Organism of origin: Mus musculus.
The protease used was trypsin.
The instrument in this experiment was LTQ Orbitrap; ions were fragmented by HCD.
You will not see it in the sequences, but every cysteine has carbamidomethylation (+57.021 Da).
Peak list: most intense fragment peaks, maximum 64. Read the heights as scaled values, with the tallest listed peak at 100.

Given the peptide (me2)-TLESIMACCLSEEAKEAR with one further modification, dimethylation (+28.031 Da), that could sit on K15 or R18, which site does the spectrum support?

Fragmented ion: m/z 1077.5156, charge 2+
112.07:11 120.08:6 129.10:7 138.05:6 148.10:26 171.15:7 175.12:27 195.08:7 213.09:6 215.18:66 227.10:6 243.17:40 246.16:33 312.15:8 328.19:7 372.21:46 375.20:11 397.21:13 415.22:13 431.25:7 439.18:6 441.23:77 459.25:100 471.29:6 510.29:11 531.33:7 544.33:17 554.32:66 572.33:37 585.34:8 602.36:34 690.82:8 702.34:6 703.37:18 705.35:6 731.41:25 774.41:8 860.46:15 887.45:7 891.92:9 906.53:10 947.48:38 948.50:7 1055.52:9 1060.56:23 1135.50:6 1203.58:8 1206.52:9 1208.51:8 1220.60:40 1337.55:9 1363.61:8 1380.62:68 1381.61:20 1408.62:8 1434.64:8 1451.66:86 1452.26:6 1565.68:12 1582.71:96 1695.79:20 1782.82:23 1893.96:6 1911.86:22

The answer is K15, corresponding to (me2)-TLESIMACCLSEEAK(me2)EAR. It is K15, and not R18, that fits y1 at 175.12, y2 at 246.16 and y3 at 375.20.

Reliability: very likely, 90%
Peaks accounted for: y1 = 175.12, y2 = 246.16, y3 = 375.20, y4 = 531.33, y5 = 602.36, y6 = 731.41, y7 = 860.46, y8 = 947.48, y9 = 1060.56, y10 = 1220.60, y11 = 1380.62, y11^2 = 690.82, y12 = 1451.66, y13 = 1582.71, y14 = 1695.79, y15 = 1782.82, y15^2 = 891.92, y16 = 1911.86, b2 = 243.17, b3 = 372.21, b4 = 459.25, b5 = 572.33, b6 = 703.37, b7 = 774.41, y5-17 = 585.34, y10-17 = 1203.58, y11-17 = 1363.61, y12-17 = 1434.64, y13-17 = 1565.68, b4-18 = 441.23, b5-18 = 554.32, a2 = 215.18, a4 = 431.25, a5 = 544.33